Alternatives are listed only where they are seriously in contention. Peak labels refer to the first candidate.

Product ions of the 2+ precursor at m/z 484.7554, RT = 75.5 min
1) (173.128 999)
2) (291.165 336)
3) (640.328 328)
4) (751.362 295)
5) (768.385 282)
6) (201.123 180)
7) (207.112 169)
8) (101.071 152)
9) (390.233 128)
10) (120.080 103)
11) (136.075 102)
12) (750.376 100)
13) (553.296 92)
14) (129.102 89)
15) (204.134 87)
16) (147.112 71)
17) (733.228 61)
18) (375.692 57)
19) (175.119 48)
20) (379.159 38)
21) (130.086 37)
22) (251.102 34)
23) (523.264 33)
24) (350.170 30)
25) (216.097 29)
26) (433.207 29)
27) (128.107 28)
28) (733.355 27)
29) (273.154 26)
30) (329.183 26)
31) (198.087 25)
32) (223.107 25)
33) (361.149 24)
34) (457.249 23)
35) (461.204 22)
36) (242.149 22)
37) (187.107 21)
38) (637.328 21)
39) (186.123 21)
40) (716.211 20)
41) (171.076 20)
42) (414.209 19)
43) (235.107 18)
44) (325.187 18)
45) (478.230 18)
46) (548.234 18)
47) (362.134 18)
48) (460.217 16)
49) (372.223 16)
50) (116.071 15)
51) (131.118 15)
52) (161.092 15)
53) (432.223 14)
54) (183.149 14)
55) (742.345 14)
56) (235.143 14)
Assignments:
mz,ion
101.07,imm(Q)
129.10,y1-H2O
130.09,y1-NH3
136.08,imm(Y)
147.11,y1
173.13,a2
186.12,y2-H2O
187.11,y2-NH3
198.09,int QS-H2O
201.12,b2
204.13,y2
216.10,int QS
223.11,int SY-CO
242.15,int LQ
251.10,int SY
273.15,y3-H2O
291.17,y3
329.18,b3
350.17,int SYV
361.15,int QSY-H2O
372.22,y4-H2O
375.69,y7-H2O²⁺
379.16,int QSY
390.23,y4
478.23,int QSYV
553.30,y5
640.33,y6
750.38,y7-H2O
751.36,y7-NH3
768.39,y7
Sequence: SLQSYVSGK - 0.99
Calculated monoisotopic mass: 967.4975 Da; Mass error: -1.3 ppm; Protein: HTH cro/C1-type domain-containing protein (VC_1803, Q9KR43); Order taken from the database: S1-L2

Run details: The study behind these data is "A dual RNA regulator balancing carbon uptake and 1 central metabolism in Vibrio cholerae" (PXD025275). Sample source (organism): Vibrio cholerae O1 biovar El Tor str. N16961. Anti-FLAG co-immunoprecipitation from mid-log LB cultures; SP3 cleanup, reduction, alkylation, trypsin digestion; nanoLC on Acclaim PepMap C18 (50 cm) coupled to Q Exactive Plus; Proteome Discoverer SequestHT search. Experimental condition: material: cell lysate immunoprecipitate; genotype: wild type with SPA-tagged vcdP over-expression plasmid; treatment: anti-FLAG pull-down; medium: LB; time: mid-log phase. Proteins were proteolysed with trypsin. Fragment spectra were generated by HCD and measured on Q Exactive Plus.